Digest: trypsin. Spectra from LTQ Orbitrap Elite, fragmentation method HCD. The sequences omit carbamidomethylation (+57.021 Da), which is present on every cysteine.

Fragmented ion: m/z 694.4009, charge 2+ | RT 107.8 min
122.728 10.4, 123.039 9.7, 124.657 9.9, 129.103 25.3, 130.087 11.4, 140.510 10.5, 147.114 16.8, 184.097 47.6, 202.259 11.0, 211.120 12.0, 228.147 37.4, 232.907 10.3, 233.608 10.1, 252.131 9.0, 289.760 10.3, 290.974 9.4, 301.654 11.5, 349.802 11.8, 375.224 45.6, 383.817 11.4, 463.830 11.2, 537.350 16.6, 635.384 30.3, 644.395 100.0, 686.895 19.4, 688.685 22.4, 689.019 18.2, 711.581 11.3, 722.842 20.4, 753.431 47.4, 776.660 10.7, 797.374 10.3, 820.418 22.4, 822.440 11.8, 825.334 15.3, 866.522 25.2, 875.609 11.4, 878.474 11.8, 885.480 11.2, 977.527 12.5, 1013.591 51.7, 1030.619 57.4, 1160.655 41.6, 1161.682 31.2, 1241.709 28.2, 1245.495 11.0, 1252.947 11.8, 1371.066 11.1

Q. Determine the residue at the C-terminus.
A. Lysine, symbol K.

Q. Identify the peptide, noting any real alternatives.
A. {"ARPVITDLFK[Succinyl]K": "high, 99%"}

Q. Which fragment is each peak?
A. 1013.59: b9 | 753.43: b7 | 375.22: y2 | 1160.66: y9 | 228.15: b2 | 635.38: y4 | 1241.71: b10 | 129.10: y1-H2O | 866.52: b8 | 147.11: y1 | 537.35: b5 | 211.12: b2-NH3 | 130.09: y1-NH3

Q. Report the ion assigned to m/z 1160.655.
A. m/z 1160.655 represents y9, namely the last 9 residues (PVITDLFKK), charge 1+.